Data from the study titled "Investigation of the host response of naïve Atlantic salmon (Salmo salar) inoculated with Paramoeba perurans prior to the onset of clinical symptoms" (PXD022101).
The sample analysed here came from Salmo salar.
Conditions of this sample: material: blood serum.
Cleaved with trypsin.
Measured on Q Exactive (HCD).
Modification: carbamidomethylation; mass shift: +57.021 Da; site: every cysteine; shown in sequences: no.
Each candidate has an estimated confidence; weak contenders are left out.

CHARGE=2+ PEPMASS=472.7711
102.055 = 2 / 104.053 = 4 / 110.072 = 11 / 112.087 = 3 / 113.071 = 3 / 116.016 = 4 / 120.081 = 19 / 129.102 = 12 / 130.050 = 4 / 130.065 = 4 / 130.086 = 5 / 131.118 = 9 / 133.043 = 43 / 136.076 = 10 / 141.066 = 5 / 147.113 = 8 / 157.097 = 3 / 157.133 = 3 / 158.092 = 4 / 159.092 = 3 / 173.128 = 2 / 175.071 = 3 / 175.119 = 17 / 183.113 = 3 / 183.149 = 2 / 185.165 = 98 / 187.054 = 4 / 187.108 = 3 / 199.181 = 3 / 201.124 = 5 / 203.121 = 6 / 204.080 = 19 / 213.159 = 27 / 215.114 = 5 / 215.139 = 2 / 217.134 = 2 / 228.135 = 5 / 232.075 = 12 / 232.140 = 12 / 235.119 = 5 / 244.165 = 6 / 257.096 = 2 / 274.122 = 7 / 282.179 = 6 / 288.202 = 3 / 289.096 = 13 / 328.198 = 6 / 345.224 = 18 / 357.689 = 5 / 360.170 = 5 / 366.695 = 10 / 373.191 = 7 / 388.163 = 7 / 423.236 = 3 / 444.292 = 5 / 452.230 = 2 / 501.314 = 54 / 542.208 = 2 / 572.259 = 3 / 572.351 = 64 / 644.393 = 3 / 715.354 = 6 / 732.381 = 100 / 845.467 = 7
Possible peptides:
1. VLCAGVLGR (0.99)
Mods: only the fixed ones
Precursor error: +0.3 ppm
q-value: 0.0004
Source protein: Vitamin K-dependent protein C (proc, A0A1S3LUK3)
Taxon: Salmo salar
Observed mass: 943.528 Da
Peak identities:
102.055 = 2 "unknown" / 104.053 = 4 "unknown" / 110.072 = 11 "unknown" / 112.087 = 3 "immonium R-NH3" / 113.071 = 3 "unknown" / 116.016 = 4 "unknown" / 120.081 = 19 "unknown" / 129.102 = 12 "int(GV-CO)" / 130.050 = 4 "unknown" / 130.065 = 4 "unknown" / 130.086 = 5 "unknown" / 131.118 = 9 "unknown" / 133.043 = 43 "immonium C(cam)" / 136.076 = 10 "unknown" / 141.066 = 5 "unknown" / 147.113 = 8 "unknown" / 157.097 = 3 "int(GV)" / 157.133 = 3 "unknown" / 158.092 = 4 "y1-NH3" / 159.092 = 3 "unknown" / 173.128 = 2 "unknown" / 175.071 = 3 "unknown" / 175.119 = 17 "y1" / 183.113 = 3 "unknown" / 183.149 = 2 "unknown" / 185.165 = 98 "a2" / 187.054 = 4 "unknown" / 187.108 = 3 "unknown" / 199.181 = 3 "unknown" / 201.124 = 5 "unknown" / 203.121 = 6 "unknown" / 204.080 = 19 "int(CA-CO)" / 213.159 = 27 "b2" / 215.114 = 5 "y2-NH3" / 215.139 = 2 "unknown" / 217.134 = 2 "unknown" / 228.135 = 5 "int(AGV)" / 232.075 = 12 "int(CA)" / 232.140 = 12 "y2" / 235.119 = 5 "unknown" / 244.165 = 6 "unknown" / 257.096 = 2 "unknown" / 274.122 = 7 "int(LC)" / 282.179 = 6 "unknown" / 288.202 = 3 "unknown" / 289.096 = 13 "int(CAG)" / 328.198 = 6 "y3-NH3" / 345.224 = 18 "y3" / 357.689 = 5 "unknown" / 360.170 = 5 "unknown" / 366.695 = 10 "y7++" / 373.191 = 7 "b3" / 388.163 = 7 "int(CAGV)" / 423.236 = 3 "y8++" / 444.292 = 5 "y4" / 452.230 = 2 "unknown" / 501.314 = 54 "y5" / 542.208 = 2 "unknown" / 572.259 = 3 "unknown" / 572.351 = 64 "y6" / 644.393 = 3 "unknown" / 715.354 = 6 "y7-NH3" / 732.381 = 100 "y7" / 845.467 = 7 "y8"